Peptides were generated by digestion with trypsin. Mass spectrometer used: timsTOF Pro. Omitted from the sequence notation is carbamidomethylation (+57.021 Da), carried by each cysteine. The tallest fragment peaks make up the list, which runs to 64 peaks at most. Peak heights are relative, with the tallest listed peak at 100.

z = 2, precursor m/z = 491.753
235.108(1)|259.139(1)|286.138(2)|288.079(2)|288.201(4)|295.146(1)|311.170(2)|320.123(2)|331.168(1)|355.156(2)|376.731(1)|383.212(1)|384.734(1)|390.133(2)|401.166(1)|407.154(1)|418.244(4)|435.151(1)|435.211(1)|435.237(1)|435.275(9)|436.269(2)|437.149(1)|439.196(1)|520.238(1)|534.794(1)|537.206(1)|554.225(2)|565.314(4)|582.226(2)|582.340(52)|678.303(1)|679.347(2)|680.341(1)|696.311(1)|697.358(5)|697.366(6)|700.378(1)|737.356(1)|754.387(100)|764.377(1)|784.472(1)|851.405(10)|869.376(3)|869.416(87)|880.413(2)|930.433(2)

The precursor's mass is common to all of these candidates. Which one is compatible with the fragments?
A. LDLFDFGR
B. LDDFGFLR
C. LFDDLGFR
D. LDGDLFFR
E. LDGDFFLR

Answer: E, LDGDFFLR.

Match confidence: high, 99%
Fragment matches:
y2	288.201
y3	435.275
y4	582.340
y5	697.366
y6	754.387
y7	869.416
y7 2+	435.211
b3	286.138
b4	401.166
y3-NH3	418.244
y4-NH3	565.314
y5-NH3	680.341
y6-NH3	737.356
y7-H2O	851.405
FF internal	295.146
GDF internal	320.123
DGDF internal	435.151